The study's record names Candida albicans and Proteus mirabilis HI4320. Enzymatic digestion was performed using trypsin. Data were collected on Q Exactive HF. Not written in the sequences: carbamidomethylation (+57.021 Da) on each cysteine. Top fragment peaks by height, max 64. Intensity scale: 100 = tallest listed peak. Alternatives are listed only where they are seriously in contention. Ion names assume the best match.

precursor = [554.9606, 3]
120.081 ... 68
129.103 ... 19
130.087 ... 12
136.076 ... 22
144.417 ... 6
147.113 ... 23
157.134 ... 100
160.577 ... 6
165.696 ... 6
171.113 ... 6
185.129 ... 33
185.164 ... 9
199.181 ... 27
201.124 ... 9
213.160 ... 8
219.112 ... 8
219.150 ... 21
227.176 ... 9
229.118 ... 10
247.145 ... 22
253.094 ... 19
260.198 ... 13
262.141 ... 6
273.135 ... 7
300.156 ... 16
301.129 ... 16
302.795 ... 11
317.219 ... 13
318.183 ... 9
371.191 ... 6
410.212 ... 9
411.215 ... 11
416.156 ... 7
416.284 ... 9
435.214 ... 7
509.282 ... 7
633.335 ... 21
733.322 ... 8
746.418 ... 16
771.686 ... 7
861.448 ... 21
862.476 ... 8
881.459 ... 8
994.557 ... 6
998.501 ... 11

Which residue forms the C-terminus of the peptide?
Lysine, written K.

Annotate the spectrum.
m/z 147.113: y1
m/z 260.198: y2
m/z 317.219: y3
m/z 416.284: y4
m/z 633.335: y6
m/z 746.418: y7
m/z 861.448: y8
m/z 998.501: y9
m/z 185.129: b2
m/z 129.103: y1-18
m/z 130.087: y1-17
m/z 157.134: a2
m/z 171.113: internal-IG
m/z 185.164: internal-IV-28
m/z 201.124: internal-DI-28
m/z 213.160: internal-IV
m/z 219.112: internal-FA
m/z 219.150: internal-VF-28
m/z 229.118: internal-DI
m/z 247.145: internal-VF
m/z 253.094: internal-HD
m/z 273.135: internal-YH-28
m/z 301.129: internal-YH
m/z 318.183: internal-VFA
m/z 416.156: internal-YHD
m/z 120.081: imm. F
m/z 136.076: imm. Y

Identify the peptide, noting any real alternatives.
AIVFAYHDIGCVGLK, probability 99%

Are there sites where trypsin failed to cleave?
Zero.